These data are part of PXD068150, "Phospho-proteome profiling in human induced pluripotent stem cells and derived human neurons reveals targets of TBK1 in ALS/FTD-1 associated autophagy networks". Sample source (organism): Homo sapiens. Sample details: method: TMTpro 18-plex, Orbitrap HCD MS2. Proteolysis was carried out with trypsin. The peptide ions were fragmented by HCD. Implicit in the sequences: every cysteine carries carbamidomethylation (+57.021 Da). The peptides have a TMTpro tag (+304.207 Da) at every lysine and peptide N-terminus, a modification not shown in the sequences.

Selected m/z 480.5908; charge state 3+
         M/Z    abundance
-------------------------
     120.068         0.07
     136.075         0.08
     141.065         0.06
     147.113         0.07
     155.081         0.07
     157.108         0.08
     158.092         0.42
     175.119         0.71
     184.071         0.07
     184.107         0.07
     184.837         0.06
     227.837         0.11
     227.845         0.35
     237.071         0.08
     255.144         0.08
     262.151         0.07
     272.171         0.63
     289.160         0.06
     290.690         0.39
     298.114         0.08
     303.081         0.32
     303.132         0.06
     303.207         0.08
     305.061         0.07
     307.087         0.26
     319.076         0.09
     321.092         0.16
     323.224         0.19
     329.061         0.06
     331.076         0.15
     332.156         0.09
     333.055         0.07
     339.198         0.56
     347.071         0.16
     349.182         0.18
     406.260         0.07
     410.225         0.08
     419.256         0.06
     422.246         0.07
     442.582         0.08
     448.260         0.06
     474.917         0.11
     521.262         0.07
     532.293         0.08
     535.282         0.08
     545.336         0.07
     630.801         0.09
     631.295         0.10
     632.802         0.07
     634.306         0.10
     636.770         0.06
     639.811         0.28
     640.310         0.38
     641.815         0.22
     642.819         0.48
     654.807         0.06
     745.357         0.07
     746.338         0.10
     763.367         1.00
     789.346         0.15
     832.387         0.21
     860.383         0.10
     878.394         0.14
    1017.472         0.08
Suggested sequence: TRN[+0.9840]NNSVSSR, 0.99
Modified residues: deamidation on N3 | Formula: C50[13C]7H99N19[15N]2O22 | Monoisotopic mass: 1438.7449 Da | Mass error: +3.9 ppm | Matched intensity: 37% | Protein: DNA (cytosine-5)-methyltransferase 3B (DNMT3B, Q9UBC3) | Organism: Homo sapiens | Measured neutral mass: 1438.751 Da
Annotated peaks: y1 175.119; y2 262.151; y3 349.182; y5 535.282; y7 763.367; y8 878.394; b1 406.260; b3^2 339.198; y1-18 157.108; y1-17 158.092; y3-17 332.156; y7-18 745.357; y7-17 746.338; y8-18 860.383; y9-17 1017.472; b2-17 545.336; p-17^3 474.917